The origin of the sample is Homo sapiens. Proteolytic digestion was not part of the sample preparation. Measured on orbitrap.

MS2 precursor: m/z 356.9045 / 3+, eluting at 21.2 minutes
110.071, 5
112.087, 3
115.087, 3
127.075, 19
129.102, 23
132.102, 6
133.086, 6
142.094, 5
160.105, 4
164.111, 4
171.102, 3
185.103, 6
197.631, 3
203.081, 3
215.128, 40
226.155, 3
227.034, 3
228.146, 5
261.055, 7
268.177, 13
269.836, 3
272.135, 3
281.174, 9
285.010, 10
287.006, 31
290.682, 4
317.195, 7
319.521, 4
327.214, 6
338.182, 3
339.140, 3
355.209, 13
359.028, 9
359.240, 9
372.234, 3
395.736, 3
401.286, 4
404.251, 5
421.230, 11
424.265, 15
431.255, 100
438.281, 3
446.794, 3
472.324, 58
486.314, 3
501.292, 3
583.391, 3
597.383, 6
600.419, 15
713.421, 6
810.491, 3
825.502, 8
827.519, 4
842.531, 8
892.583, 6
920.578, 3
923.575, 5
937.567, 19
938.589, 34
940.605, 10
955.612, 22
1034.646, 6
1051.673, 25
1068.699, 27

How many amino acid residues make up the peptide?
The peptide is 9 residues long.

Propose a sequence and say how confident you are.
KRSPKARLL
Match confidence: 99%

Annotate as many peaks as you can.
112.087 is Imm-R-NH3 | 132.102 is y1 | 268.177 is b2-NH3 | 290.682 is b5-NH3++ | 355.209 is b3-NH3 | 372.234 is b3 | 401.286 is y3 | 404.251 is b7-NH3++ | 472.324 is y4 | 583.391 is y5-NH3 | 597.383 is b5 | 600.419 is y5 | 920.578 is b8-NH3 | 923.575 is y8-NH3 | 940.605 is y8 | 1068.699 is precursor

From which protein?
Axonemal dynein light intermediate polypeptide 1 (DNALI1, O14645), residues 23 to 31.